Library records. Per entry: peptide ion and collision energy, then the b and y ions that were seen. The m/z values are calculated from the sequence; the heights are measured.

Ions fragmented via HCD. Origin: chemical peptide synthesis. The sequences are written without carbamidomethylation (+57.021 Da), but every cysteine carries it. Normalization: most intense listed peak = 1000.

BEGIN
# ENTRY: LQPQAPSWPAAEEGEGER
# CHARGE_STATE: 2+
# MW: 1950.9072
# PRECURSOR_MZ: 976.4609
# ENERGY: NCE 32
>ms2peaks
1414.623,1000 y13
1044.459,862 y10
855.890,205 y16^2
1485.661,200 y14
1710.772,198 y16
242.150,187 b2
547.247,113 y5
175.119,102 y1
538.298,91 b5
707.815,89 y13^2
361.183,88 y3
1317.571,81 y12
947.406,78 y9
1230.539,76 y11
876.369,67 y8
743.334,67 y14^2
676.290,51 y6
1613.719,48 y15
END

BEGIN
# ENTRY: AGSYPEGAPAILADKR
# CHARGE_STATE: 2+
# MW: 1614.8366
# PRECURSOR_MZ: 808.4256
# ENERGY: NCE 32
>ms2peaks
883.536,1000 y8
1237.690,852 y12
619.349,770 y12^2
303.214,609 y2
1011.595,328 y10
216.098,211 b3
1140.637,166 y11
602.362,117 y5
700.880,108 y13^2
175.119,108 y1
954.573,93 y9
489.278,68 y4
442.272,61 y8^2
715.446,48 y6
733.315,46 b8
506.301,44 y10^2
379.161,41 b4
418.241,30 y3
570.822,23 y11^2
129.066,20 b2
1014.489,19 b11
605.257,19 b6
662.278,19 b7
476.214,16 b5
1400.753,10 y13
744.396,9 y14^2
772.907,8 y15^2
901.405,8 b10
477.790,6 y9^2
1487.785,6 y14
END

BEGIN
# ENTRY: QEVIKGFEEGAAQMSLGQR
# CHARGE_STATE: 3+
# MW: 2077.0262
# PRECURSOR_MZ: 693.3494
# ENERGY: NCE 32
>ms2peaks
691.356,1000 y6
560.315,933 y5
694.346,839 b13^2
819.414,675 y7
890.451,457 y8
360.199,445 y3
473.283,250 y4
175.119,241 y1
258.108,231 b2
1018.510,196 y10
357.177,156 b3
630.317,64 b12^2
961.488,62 y9
1259.627,58 b12
1147.552,53 y11
804.894,50 y15^2
861.436,41 y16^2
303.178,37 y2
END

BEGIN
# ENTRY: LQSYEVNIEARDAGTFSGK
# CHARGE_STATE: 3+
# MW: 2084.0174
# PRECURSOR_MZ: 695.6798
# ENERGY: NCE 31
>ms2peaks
922.445,1000 y17^2
242.150,398 b2
732.876,282 y14^2
797.397,230 y15^2
878.929,222 y16^2
683.341,210 y13^2
291.166,142 y3
147.113,113 y1
204.134,109 y2
1138.549,91 y11
667.341,88 y7
329.182,78 b3
1365.676,59 y13
1009.506,58 y10
569.778,58 y11^2
986.474,57 y18^2
438.235,55 y4
626.320,48 y12^2
505.257,39 y10^2
596.304,38 y6
938.469,34 y9
782.368,30 y8
1464.744,27 y14
969.963,26 b18^2
539.282,24 y5
1251.633,20 y12
END

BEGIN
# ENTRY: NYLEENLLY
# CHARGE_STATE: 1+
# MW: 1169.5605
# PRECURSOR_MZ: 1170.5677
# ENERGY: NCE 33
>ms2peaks
391.198,1000 b3
278.114,858 b2
876.410,287 b7
520.240,281 b4
649.283,194 b5
763.326,151 b6
295.165,56 y2
989.494,28 b8
182.081,13 y1
END

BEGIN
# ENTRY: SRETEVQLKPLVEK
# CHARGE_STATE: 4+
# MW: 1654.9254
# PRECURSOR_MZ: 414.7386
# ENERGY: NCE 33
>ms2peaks
603.273,1000 b5
585.361,803 y5
147.113,486 y1
474.231,387 b4
276.155,273 y2
375.224,232 y3
713.456,185 y6
244.140,157 b2
373.183,157 b3
527.337,107 y9^2
702.342,101 b6
826.540,97 y7
293.184,75 y5^2
488.308,66 y4
413.773,45 y7^2
302.140,41 b5^2
477.803,37 y8^2
237.619,36 b4^2
830.400,23 b7
584.820,21 b10^2
954.598,19 y8
943.484,18 b8
END

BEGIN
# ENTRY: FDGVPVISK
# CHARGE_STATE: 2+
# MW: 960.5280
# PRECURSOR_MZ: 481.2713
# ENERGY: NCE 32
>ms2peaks
543.350,1000 y5
320.124,473 b3
699.440,419 y7
814.467,338 y8
263.103,333 b2
347.229,281 y3
234.145,212 y2
147.113,89 y1
642.419,41 y6
272.179,27 y5^2
446.297,26 y4
419.193,21 b4
END

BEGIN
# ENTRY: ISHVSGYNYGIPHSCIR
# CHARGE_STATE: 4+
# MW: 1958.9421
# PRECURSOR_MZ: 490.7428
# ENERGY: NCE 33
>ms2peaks
769.377,1000 y6
385.192,964 y6^2
535.266,234 y4
336.666,195 y5^2
581.304,126 b6
338.182,115 b3
672.325,113 y5
470.245,108 y8^2
175.119,101 y1
551.777,99 y9^2
744.367,93 b7
858.410,79 b8
441.734,48 y7^2
437.251,48 b4
448.234,45 y3
524.283,27 b5
201.123,27 b2
939.483,23 y8
608.798,21 y10^2
368.187,20 y9^3
429.709,20 b8^2
762.357,10 y13^2
288.203,9 y2
406.201,7 y10^3
END

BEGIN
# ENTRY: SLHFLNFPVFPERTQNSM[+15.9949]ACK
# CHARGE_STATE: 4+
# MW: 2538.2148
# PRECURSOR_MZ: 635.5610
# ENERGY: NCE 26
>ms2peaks
669.300,1000 y11^2
742.835,847 y12^2
840.895,510 y14^2
560.933,500 y14^3
859.446,416 b7
478.753,273 b8^2
792.369,259 y13^2
712.378,198 b6
495.559,138 y12^3
446.536,131 y11^3
1055.567,128 b9
430.227,110 b7^2
528.287,77 b9^2
598.335,59 b5
201.123,51 b2
485.251,40 b4
609.955,39 y15^3
601.821,24 b10^2
338.182,24 b3
620.774,21 y10^2
147.113,17 y1
356.692,17 b6^2
307.143,16 y2
556.253,13 y9^2
1202.636,9 b10
378.181,6 y3
END

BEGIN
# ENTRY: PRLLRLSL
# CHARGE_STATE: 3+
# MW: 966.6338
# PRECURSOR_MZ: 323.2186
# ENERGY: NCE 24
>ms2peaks
418.777,1000 b7^2
318.719,262 b5^2
375.261,102 b6^2
132.102,93 y1
435.798,60 y7^2
488.319,59 y4
219.134,41 y2
254.161,40 b2
367.245,28 b3
601.403,19 y5
714.487,13 y6
127.584,7 b2^2
184.126,5 b3^2
480.329,4 b4
357.747,2 y6^2
240.668,2 b4^2
332.218,2 y3
636.430,1 b5
749.514,1 b6
301.205,1 y5^2
END